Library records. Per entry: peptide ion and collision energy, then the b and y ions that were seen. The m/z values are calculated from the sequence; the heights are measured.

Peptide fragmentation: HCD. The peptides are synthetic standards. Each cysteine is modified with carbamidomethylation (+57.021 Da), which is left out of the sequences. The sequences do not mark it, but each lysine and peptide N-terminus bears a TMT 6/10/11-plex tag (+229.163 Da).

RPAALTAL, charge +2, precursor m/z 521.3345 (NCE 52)
132.102 [100] <y(1)>
203.139 [37] <y(2)>
304.187 [2] <y(3)>
313.203 [75] <b(4)^2>
369.745 [24] <b(5)^2>
386.271 [81] <b(1)>
420.269 [5] <b(6)^2>
483.324 [8] <b(2)>
554.361 [39] <b(3)>
625.398 [43] <b(4)>
738.482 [7] <b(5)>
839.530 [2] <b(6)>

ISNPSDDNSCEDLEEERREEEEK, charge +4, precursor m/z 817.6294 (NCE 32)
343.254 [43] <b(1)>
376.276 [22] <y(1)>
402.221 [56] <y(7)^3>
430.286 [21] <b(2)>
445.235 [21] <y(8)^3>
488.249 [22] <y(9)^3>
505.318 [14] <y(2)>
524.777 [13] <y(6)^2>
544.329 [100] <b(3)>
568.958 [89] <y(11)^3>
602.828 [13] <y(7)^2>
607.301 [19] <y(12)^3>
634.361 [21] <y(3)>
650.315 [5] <y(13)^3>
667.349 [3] <y(8)^2>
728.414 [17] <b(5)>
731.870 [5] <y(9)^2>
763.404 [11] <y(4)>
770.683 [43] <y(16)^3>
792.691 [6] <b(18)^3>
809.026 [10] <y(17)^3>
843.441 [44] <b(6)>
852.934 [13] <y(11)^2>
878.719 [6] <b(20)^3>
892.446 [10] <y(5)>
908.729 [8] <y(20)^3>
958.468 [62] <b(7)>
974.969 [8] <y(13)^2>
975.755 [6] <y(22)^3>
1054.984 [5] <y(14)^2>
1072.511 [11] <b(8)>
1098.500 [8] <y(15)^2>
1155.521 [6] <y(16)^2>
1159.543 [5] <b(9)>
1563.643 [19] <b(12)>

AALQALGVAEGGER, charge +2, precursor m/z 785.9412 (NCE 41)
175.119 [56] <y(1)>
301.207 [76] <b(1)>
304.162 [4] <y(2)>
361.183 [5] <y(3)>
372.244 [100] <b(2)>
418.204 [72] <y(4)>
485.328 [50] <b(3)>
547.247 [6] <y(5)>
613.387 [68] <b(4)>
618.284 [14] <y(6)>
684.424 [58] <b(5)>
717.353 [5] <y(7)>
774.374 [27] <y(8)>
797.508 [17] <b(6)>
854.530 [45] <b(7)>
887.458 [20] <y(9)>
953.598 [11] <b(8)>
958.495 [29] <y(10)>
1024.635 [5] <b(9)>
1086.554 [22] <y(11)>
1153.678 [2] <b(10)>
1199.638 [20] <y(12)>
1270.675 [25] <y(13)>
1396.763 [9] <b(13)>

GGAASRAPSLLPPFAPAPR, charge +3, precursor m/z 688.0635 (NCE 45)
175.119 [33] <y(1)>
256.153 [9] <y(5)^2>
272.172 [30] <y(2)>
287.192 [7] <b(1)>
343.209 [2] <y(3)>
344.213 [9] <b(2)>
365.214 [33] <b(6)^2>
378.214 [14] <y(7)^2>
400.732 [5] <b(7)^2>
415.250 [32] <b(3)>
426.740 [7] <y(8)^2>
440.262 [52] <y(4)>
449.259 [2] <b(8)^2>
486.287 [46] <b(4)>
492.775 [31] <b(9)^2>
511.299 [30] <y(5)>
549.317 [62] <b(10)^2>
573.319 [26] <b(5)>
605.859 [90] <b(11)^2>
654.385 [30] <b(12)^2>
658.367 [23] <y(6)>
702.912 [9] <b(13)^2>
729.421 [6] <b(6)>
745.436 [2] <y(14)^2>
755.420 [68] <y(7)>
776.446 [14] <b(14)^2>
811.964 [4] <b(15)^2>
824.470 [1] <y(16)^2>
852.473 [100] <y(8)>
860.491 [1] <b(16)^2>
897.510 [2] <b(8)>
965.557 [17] <y(9)>
984.542 [7] <b(9)>
1078.641 [7] <y(10)>
1097.626 [12] <b(10)>
1165.673 [11] <y(11)>
1210.711 [16] <b(11)>
1262.726 [35] <y(12)>
1333.763 [16] <y(13)>

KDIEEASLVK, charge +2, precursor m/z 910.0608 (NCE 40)
376.276 [100] <y(1)>
475.344 [39] <y(2)>
537.316 [16] <b(5)^2>
572.834 [15] <b(6)^2>
587.428 [32] <b(1)>
588.428 [17] <y(3)>
616.350 [16] <b(7)^2>
616.850 [5] <y(9)^2>
672.892 [3] <b(8)^2>
675.460 [17] <y(4)>
702.455 [97] <b(2)>
746.497 [14] <y(5)>
815.539 [14] <b(3)>
875.540 [10] <y(6)>
944.582 [30] <b(4)>
1004.583 [6] <y(7)>
1073.624 [32] <b(5)>
1117.667 [11] <y(8)>
1144.661 [16] <b(6)>
1231.693 [18] <b(7)>
1232.694 [11] <y(9)>
1344.777 [11] <b(8)>
1443.846 [6] <b(9)>

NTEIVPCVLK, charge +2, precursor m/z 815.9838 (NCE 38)
344.213 [38] <b(1)>
376.276 [68] <y(1)>
423.259 [2] <y(5)^2>
445.261 [19] <b(2)>
489.360 [31] <y(2)>
574.303 [100] <b(3)>
588.428 [12] <y(3)>
687.387 [77] <b(4)>
748.459 [6] <y(4)>
786.456 [52] <b(5)>
845.512 [75] <y(5)>
944.580 [11] <y(6)>
1043.539 [3] <b(7)>
1057.664 [2] <y(7)>
1142.608 [2] <b(8)>
1186.707 [1] <y(8)>
1255.692 [1] <b(9)>
1287.754 [1] <y(9)>

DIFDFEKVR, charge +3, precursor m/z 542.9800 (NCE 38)
175.119 [33] <y(1)>
274.187 [3] <y(2)>
316.226 [15] <y(3)^2>
345.197 [25] <b(1)>
380.748 [2] <y(4)^2>
454.282 [100] <y(5)^2>
458.281 [21] <b(2)>
511.795 [2] <y(6)^2>
585.329 [5] <y(7)^2>
605.350 [9] <b(3)>
631.445 [1] <y(3)>
641.871 [10] <y(8)^2>
677.376 [11] <b(7)^2>
720.377 [50] <b(4)>
726.911 [8] <b(8)^2>
867.445 [3] <b(5)>
907.556 [1] <y(5)>
996.488 [3] <b(6)>
1022.583 [1] <y(6)>
1169.652 [1] <y(7)>